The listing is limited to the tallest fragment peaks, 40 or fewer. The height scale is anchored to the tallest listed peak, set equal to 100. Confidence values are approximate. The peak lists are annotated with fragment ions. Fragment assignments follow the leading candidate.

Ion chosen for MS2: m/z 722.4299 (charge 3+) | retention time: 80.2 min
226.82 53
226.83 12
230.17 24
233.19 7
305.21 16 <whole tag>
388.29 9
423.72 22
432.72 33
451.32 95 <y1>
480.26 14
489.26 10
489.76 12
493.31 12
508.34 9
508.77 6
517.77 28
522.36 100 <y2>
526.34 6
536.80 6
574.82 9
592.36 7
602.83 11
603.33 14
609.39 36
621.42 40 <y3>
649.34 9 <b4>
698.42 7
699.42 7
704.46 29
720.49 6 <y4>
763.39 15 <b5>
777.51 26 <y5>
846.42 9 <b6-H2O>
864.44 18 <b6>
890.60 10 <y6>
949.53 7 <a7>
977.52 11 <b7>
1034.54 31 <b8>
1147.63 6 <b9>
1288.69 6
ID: (tmtpro)-GGTENTLGIGALGVVAK(tmtpro)
Probability correct: 99%
Mods: a TMTpro tag on the N-terminus and a TMTpro tag on K17
Formula: C83[13C]14H167N21[15N]4O29
Bond coverage: 12 of 16
Protein's organism: Bdellovibrio bacteriovorus

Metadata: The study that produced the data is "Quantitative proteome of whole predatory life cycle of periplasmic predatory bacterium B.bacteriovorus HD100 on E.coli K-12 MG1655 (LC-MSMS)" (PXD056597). The sample was prepared from Bdellovibrio bacteriovorus HD100. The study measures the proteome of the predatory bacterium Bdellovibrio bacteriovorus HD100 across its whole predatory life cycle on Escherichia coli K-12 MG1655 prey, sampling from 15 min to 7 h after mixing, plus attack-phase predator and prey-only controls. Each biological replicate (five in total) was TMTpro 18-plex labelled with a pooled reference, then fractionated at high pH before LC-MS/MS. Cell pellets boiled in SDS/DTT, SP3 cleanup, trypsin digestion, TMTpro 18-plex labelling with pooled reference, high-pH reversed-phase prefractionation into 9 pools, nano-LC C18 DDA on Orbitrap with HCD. Recorded for this sample: strain: HD100 and K-12 MG1655; material: cell pellet; genotype: wild type; medium: Ca/HEPES buffer. Peptides were generated by digestion with trypsin. The mass spectrometer used for acquisition was Orbitrap Fusion Lumos.